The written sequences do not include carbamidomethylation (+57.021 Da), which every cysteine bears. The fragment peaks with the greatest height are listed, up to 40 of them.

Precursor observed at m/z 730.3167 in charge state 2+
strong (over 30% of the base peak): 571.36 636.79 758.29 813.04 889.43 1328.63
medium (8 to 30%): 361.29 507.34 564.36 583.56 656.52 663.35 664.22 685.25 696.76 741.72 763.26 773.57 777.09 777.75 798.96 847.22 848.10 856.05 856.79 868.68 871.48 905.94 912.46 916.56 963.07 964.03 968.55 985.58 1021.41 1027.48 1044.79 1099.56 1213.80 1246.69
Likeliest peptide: AAAM(ox)PLPDEDDADL [99%]
Modifications: oxidation on M4; Chemical formula: C60H94N14O26S; Theoretical neutral mass: 1458.6184 Da; Mass error: +0.3 ppm; Intensity explained: 31%; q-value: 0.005; From protein: GTP-binding nuclear protein spi1 (spi1, P28748); Residues: 203-216; Taxon: Schizosaccharomyces pombe
Annotated peaks: 889.43 y8, 1099.56 y10, 1246.69 y11, 361.29 b4, 571.36 b6, 912.46 b9, 1027.48 b10, 1328.63 b13

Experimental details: Sample species: Schizosaccharomyces pombe OY26. Experimental condition: strain: oy26; material: whole cell lysate; extract: in-gel digest with GluC. Proteolysis was carried out with Glu-C. Fragmentation: CID; instrument: LTQ Orbitrap Elite. MS2 resolution: low (0.5 m/z tolerance).